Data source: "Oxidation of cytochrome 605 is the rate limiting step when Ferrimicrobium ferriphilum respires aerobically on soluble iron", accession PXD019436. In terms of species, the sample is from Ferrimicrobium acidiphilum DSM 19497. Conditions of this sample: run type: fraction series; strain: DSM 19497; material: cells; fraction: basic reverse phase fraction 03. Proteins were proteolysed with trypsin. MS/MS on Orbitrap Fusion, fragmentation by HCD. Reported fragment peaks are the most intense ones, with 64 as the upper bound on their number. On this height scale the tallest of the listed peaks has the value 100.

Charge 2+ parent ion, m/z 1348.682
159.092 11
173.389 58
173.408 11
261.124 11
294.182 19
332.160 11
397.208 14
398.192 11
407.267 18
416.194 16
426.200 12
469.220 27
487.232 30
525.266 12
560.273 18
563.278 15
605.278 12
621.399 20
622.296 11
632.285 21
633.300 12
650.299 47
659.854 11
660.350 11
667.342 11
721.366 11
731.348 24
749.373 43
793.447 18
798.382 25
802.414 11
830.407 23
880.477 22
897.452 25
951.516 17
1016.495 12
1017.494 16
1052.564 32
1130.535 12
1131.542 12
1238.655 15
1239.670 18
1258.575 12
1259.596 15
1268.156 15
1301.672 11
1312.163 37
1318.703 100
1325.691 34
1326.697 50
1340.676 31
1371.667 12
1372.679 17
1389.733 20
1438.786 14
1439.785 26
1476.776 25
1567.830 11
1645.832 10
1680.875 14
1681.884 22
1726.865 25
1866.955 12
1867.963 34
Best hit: YPALDGGGVWNQLSSVTASGDTIIFK (99%)
Formula: C122H186N30O39 | Backbone bonds with an ion: 17 of 25 | Measured neutral mass: 2695.349 Da
Matched peaks: y13 isotope at 1326.697, y13 at 1325.691, y10 at 1052.564, b8 at 731.348, b9 at 830.407, y8 at 880.477, y16 isotope at 1681.884, y5 at 621.399, y2 at 294.182, y3 at 407.267, y7 at 793.447, b5 at 560.273, b13 isotope at 1372.679, y9 at 951.516, y12 at 1238.655, int PALD at 397.208, y14 at 1438.786, y16 at 1680.875, y17 at 1866.955, b13 at 1371.667, b12 at 1258.575, b10 at 1016.495, b11 isotope at 1131.542, b11 at 1130.535, imm W at 159.092, b3 at 332.160, a9 at 802.414, b2 at 261.124